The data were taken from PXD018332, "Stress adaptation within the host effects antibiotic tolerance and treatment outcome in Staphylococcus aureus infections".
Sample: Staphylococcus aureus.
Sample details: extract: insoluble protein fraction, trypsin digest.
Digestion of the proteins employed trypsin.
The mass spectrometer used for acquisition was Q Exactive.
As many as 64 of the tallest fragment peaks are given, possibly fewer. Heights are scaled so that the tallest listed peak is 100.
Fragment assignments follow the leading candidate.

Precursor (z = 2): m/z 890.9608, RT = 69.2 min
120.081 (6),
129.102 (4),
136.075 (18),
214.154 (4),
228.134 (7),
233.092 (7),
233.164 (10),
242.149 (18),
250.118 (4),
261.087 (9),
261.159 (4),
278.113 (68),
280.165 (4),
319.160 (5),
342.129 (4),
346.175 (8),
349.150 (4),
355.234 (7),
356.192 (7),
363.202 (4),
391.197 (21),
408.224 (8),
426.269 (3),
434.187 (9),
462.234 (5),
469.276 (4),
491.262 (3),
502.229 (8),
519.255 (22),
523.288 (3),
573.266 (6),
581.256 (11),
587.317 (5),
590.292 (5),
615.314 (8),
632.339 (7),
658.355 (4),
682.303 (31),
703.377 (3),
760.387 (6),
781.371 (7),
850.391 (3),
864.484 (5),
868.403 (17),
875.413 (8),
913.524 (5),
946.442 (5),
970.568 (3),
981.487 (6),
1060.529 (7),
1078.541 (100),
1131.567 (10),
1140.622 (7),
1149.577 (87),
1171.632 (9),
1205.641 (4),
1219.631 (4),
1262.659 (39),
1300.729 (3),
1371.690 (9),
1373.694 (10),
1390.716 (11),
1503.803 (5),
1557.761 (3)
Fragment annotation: 319.16 = y3; 434.19 = y4; 581.26 = y5; 682.30 = y6; 781.37 = y7; 868.40 = y8; 981.49 = y9; 1078.54 = y10; 1149.58 = y11; 1262.66 = y12; 1390.72 = y13; 1503.80 = y14; 278.11 = b2; 391.20 = b3; 519.26 = b4; 632.34 = b5; 703.38 = b6; 129.10 = y1-H2O; 850.39 = y8-H2O; 1060.53 = y10-H2O; 1131.57 = y11-H2O; 1373.69 = y13-NH3; 261.09 = b2-NH3; 502.23 = b4-NH3; 615.31 = b5-NH3; 250.12 = a2; 363.20 = a3; 491.26 = a4; 214.15 = internal IQ-CO; 228.13 = internal NI; 242.15 = internal IQ; 355.23 = internal IQI; 356.19 = internal NIQ; 426.27 = internal IQIA; 469.28 = internal NIQI; 120.08 = F immonium; 136.08 = Y immonium
Peptide call: YNIQIAPLSVTFDDGK (confidence 99%)
Modifications: none
Elemental formula: C81H125N19O26
Theoretical neutral mass: 1779.9043 Da
Precursor error: +1.5 ppm
Bond coverage: 12 of 15
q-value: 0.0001
Residues whose order the peaks leave open: Y1-N2, D14-K16